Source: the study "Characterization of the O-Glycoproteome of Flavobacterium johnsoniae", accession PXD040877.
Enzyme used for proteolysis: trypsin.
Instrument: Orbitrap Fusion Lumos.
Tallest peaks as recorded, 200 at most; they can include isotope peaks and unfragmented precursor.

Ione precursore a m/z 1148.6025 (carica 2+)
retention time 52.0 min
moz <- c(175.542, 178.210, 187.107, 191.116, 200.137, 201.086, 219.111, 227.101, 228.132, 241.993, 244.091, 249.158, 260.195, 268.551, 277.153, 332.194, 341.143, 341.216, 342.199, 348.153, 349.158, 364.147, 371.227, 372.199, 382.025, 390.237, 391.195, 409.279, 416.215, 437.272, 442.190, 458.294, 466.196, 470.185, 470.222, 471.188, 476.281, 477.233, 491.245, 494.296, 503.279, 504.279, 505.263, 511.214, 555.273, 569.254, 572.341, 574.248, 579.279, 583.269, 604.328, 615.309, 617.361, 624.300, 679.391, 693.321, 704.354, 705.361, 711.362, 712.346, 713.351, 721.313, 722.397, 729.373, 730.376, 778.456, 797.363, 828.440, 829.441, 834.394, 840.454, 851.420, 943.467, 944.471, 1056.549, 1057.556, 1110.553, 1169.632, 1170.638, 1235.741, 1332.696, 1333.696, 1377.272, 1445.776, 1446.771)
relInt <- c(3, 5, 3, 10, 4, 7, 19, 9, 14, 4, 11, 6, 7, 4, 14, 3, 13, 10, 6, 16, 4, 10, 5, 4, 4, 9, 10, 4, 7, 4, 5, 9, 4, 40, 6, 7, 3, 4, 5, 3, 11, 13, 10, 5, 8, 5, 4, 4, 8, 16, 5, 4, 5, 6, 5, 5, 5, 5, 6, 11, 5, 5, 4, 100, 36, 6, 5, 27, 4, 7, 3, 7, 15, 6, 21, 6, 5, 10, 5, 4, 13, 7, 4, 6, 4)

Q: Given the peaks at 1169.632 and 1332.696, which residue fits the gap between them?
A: Gap of 163.064 observed, consistent with residue mass 163.063 for tyrosine (Y).

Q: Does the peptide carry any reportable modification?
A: No reportable modification.

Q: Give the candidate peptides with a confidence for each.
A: FAEYLNLLYIIDVPENEIK 99%

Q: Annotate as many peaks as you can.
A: a2 at 191.116, internal LN-CO at 200.137, internal AE at 201.086, b2 at 219.111, internal PE at 227.101, internal LN at 228.132, internal EN at 244.091, internal YL-CO at 249.158, y2 at 260.195, internal YL at 277.153, internal PEN at 341.143, internal LNL at 341.216, internal IID at 342.199, b3 at 348.153, b3 M+1 at 349.158, internal AEY at 364.147, y3-H2O at 371.227, internal LLY at 390.237, internal YLN at 391.195, internal PENE at 470.185, internal PENE M+1 at 471.188, internal AEYL at 477.233, y4 at 503.279, internal YLNL at 504.279, internal YIID at 505.263, b4 at 511.214, internal PENEI at 583.269, b5 at 624.300, y6-H2O at 711.362, y6-NH3 at 712.346, y6-NH3 M+1 at 713.351, b6-NH3 at 721.313, y6 at 729.373, y6 M+1 at 730.376, y7 at 828.440, y7 M+1 at 829.441, b7-NH3 at 834.394, b7 at 851.420, y8 at 943.467, y8 M+1 at 944.471, y9 at 1056.549, y9 M+1 at 1057.556, b9-NH3 at 1110.553, y10 at 1169.632, y10 M+1 at 1170.638, y11 at 1332.696, y11 M+1 at 1333.696, y12 at 1445.776, y12 M+1 at 1446.771